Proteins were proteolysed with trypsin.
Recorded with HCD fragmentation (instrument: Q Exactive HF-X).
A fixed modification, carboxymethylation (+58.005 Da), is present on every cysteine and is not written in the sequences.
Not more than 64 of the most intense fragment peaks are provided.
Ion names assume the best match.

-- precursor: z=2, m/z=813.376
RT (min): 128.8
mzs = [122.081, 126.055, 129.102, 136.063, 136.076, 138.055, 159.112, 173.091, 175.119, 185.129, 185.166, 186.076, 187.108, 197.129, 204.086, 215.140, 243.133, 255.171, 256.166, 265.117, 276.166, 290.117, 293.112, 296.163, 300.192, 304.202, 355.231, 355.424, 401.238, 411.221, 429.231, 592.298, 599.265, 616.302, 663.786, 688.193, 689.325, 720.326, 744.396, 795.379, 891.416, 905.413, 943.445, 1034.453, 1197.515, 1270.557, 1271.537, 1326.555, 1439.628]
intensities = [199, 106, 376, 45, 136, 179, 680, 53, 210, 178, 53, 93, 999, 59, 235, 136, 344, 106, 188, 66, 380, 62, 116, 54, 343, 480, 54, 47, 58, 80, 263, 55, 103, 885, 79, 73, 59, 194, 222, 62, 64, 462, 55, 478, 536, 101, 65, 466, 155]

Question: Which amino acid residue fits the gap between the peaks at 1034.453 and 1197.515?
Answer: A residue mass of 163.063, that of tyrosine (Y), matches the observed gap of 163.062.

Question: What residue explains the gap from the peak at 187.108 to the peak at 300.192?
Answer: A gap of 113.084 fits leucine or isoleucine (L/I), residue mass 113.084.

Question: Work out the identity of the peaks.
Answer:
ion	m/z
y1	175.119
y2	276.166
y5	616.302
y6	744.396
y7	905.413
y8	1034.453
y9	1197.515
y9 2+	599.265
y10	1326.555
y10 2+	663.786
y11	1439.628
y11 2+	720.326
b2	187.108
b3	300.192
b4	429.231
b5	592.298
b4-H2O	411.221
a2	159.112
a4	401.238
int IE-CO	215.140
int IE	243.133
int EY-CO	265.117
int CK	290.117
int EY	293.112
immonium Y	136.076

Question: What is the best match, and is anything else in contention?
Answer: SVIEYECKPNETR - 0.99

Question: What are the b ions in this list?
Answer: b2, b3, b4 and b5.

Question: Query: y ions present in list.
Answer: y1, y2, y5, y6, y7, y8, y9, y10 and y11.

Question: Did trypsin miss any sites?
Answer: It has none.

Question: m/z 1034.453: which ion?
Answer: m/z 1034.453 is y8: the last 8 residues (ECKPNETR), charge 1+.